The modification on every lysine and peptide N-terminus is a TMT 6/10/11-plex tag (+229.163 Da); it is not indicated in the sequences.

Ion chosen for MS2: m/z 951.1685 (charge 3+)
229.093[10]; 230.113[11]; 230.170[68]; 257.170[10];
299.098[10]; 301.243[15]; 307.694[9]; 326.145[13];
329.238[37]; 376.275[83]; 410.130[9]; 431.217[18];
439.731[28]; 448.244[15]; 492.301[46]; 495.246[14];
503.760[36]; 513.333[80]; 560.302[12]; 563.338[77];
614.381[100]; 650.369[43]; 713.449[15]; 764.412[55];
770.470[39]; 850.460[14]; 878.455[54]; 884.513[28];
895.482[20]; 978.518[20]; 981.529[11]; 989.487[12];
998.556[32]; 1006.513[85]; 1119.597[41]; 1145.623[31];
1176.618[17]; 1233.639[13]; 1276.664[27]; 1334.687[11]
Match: VYASNNQLGGTQIMFNNGVTHK (very high)
Mods: only the fixed ones; Monoisotopic mass: 2850.4852 Da; Mass error: -0.6 ppm; Intensity explained: 86%; Bonds covered: 20 of 21; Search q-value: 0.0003; Protein match: Acetyl-CoA carboxylase, isoform A (Acc, A1Z784); Protein's organism: Drosophila melanogaster; Precursor neutral mass: 2850.484 Da; Order not fixed by the main ion series: Q12-I13
Peaks accounted for:
229.093[10] internal NN; 230.113[11] internal TQ; 230.170[68] cleaved tag; 257.170[10] y2^2;
299.098[10] ?; 301.243[15] a1; 307.694[9] y3^2; 326.145[13] ?;
329.238[37] b1; 376.275[83] y1; 410.130[9] ?; 431.217[18] ?;
439.731[28] ?; 448.244[15] ?; 492.301[46] b2; 495.246[14] ?;
503.760[36] ?; 513.333[80] y2; 560.302[12] ?; 563.338[77] b3;
614.381[100] y3; 650.369[43] b4; 713.449[15] y4; 764.412[55] b5;
770.470[39] y5; 850.460[14] a6; 878.455[54] b6; 884.513[28] y6;
895.482[20] ?; 978.518[20] y16-H2O^2; 981.529[11] y7-NH3; 989.487[12] b7-NH3;
998.556[32] y7; 1006.513[85] b7; 1119.597[41] b8; 1145.623[31] y8;
1176.618[17] b9; 1233.639[13] b10; 1276.664[27] y9; 1334.687[11] b11

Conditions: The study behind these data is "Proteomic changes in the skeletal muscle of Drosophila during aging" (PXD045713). Sample species: Drosophila melanogaster. The sample: run type: fraction series; strain: w1118; material: thorax (skeletal muscle), male; mixed conditions: age 1 week and 8 weeks; fraction: 4. Protease: trypsin. The instrument was Orbitrap Fusion, and the fragmentation method was HCD.